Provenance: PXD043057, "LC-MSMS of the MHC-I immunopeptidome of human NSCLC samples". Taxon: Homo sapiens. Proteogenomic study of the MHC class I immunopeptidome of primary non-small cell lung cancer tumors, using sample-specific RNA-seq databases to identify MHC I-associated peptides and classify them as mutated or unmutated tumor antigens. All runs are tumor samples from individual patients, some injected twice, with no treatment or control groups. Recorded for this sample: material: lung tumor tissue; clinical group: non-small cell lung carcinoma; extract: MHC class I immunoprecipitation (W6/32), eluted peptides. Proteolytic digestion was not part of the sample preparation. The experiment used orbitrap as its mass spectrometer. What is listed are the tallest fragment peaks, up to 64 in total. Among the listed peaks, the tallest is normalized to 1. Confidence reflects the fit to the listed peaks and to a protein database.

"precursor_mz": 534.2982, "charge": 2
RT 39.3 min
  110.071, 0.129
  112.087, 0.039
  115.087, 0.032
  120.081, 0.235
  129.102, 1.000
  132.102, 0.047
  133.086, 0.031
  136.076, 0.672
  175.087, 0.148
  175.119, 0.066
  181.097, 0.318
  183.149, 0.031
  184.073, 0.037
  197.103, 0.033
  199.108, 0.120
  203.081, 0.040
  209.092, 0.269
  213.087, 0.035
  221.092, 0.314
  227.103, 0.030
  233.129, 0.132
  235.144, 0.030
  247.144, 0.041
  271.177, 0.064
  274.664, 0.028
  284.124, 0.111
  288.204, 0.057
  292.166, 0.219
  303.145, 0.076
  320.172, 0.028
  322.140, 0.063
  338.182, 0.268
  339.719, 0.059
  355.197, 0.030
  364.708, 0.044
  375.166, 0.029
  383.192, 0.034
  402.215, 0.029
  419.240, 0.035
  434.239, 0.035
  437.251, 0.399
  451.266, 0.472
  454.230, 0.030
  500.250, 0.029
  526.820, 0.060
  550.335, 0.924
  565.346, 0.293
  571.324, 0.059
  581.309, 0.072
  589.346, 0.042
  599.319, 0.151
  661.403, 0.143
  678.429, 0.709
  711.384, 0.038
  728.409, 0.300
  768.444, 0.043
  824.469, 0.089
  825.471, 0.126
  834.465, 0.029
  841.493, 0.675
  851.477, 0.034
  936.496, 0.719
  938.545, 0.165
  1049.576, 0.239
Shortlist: {"EPYKVYRI": "confident"}
Modified residues: none
Chemical formula: C51H78N12O13
Intensity explained: 53%
Bond coverage: 7 of 7
Protein: Interferon regulatory factor 8 (IRF8, Q02556)
Species: Homo sapiens
Stretches of unproven order: none
Peak annotations:
  110.071, 0.129 (unknown)
  112.087, 0.039 (imm(R-NH3))
  115.087, 0.032 (unknown)
  120.081, 0.235 (unknown)
  129.102, 1.000 (unknown)
  132.102, 0.047 (y1)
  133.086, 0.031 (unknown)
  136.076, 0.672 (imm(Y))
  175.087, 0.148 (unknown)
  175.119, 0.066 (unknown)
  181.097, 0.318 (unknown)
  183.149, 0.031 (unknown)
  184.073, 0.037 (unknown)
  197.103, 0.033 (unknown)
  199.108, 0.120 (a2)
  203.081, 0.040 (unknown)
  209.092, 0.269 (b2-H2O)
  213.087, 0.035 (unknown)
  221.092, 0.314 (unknown)
  227.103, 0.030 (b2)
  233.129, 0.132 (unknown)
  235.144, 0.030 (unknown)
  247.144, 0.041 (unknown)
  271.177, 0.064 (y2-NH3)
  274.664, 0.028 (unknown)
  284.124, 0.111 (unknown)
  288.204, 0.057 (y2)
  292.166, 0.219 (internal-YK)
  303.145, 0.076 (unknown)
  320.172, 0.028 (internal-YR)
  322.140, 0.063 (unknown)
  338.182, 0.268 (unknown)
  339.719, 0.059 (y5++)
  355.197, 0.030 (unknown)
  364.708, 0.044 (unknown)
  375.166, 0.029 (unknown)
  383.192, 0.034 (unknown)
  402.215, 0.029 (unknown)
  419.240, 0.035 (internal-VYR)
  434.239, 0.035 (y3-NH3)
  437.251, 0.399 (unknown)
  451.266, 0.472 (y3)
  454.230, 0.030 (unknown)
  500.250, 0.029 (b4-H2O)
  526.820, 0.060 (unknown)
  550.335, 0.924 (y4)
  565.346, 0.293 (unknown)
  571.324, 0.059 (unknown)
  581.309, 0.072 (unknown)
  589.346, 0.042 (unknown)
  599.319, 0.151 (b5-H2O)
  661.403, 0.143 (y5-NH3)
  678.429, 0.709 (y5)
  711.384, 0.038 (unknown)
  728.409, 0.300 (unknown)
  768.444, 0.043 (unknown)
  824.469, 0.089 (y6-NH3)
  825.471, 0.126 (unknown)
  834.465, 0.029 (unknown)
  841.493, 0.675 (y6)
  851.477, 0.034 (unknown)
  936.496, 0.719 (b7)
  938.545, 0.165 (y7)
  1049.576, 0.239 (unknown)